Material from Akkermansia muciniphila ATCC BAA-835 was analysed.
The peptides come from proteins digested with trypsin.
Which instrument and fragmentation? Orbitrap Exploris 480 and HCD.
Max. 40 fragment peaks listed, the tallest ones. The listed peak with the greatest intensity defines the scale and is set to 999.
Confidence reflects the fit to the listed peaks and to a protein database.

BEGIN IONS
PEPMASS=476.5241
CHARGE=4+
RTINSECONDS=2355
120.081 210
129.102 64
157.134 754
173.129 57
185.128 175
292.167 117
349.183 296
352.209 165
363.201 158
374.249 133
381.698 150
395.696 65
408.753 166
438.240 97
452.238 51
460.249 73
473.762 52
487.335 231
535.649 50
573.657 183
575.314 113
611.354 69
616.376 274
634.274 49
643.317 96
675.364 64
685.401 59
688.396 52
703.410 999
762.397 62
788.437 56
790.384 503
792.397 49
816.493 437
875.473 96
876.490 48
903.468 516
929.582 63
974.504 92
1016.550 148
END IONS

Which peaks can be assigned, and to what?
374.25 -> y3+, 487.34 -> y4+, 616.38 -> y5+, 703.41 -> y6+, 352.21 -> y6++, 816.49 -> y7+, 408.75 -> y7++, 929.58 -> y8+, 573.66 -> y15+++, 611.35 -> y16+++, 185.13 -> b2+, 974.50 -> b9+, 129.10 -> y1-H2O+, 685.40 -> y6-H2O+, 157.13 -> a2+, 120.08 -> imm(F)

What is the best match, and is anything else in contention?
1. ALDNRLSGFILSEIARK 99%

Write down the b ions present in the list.
b2 and b9.

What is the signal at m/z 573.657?
The m/z 573.657 peak is y15+++, meaning the last 15 residues (DNRLSGFILSEIARK), charge 3+.

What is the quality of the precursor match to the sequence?
From the calculated m/z, 476.5245, an error of -0.7 ppm follows.

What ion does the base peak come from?
The ion y6+ accounts for m/z 703.410: the last 6 residues (SEIARK), charge 1+.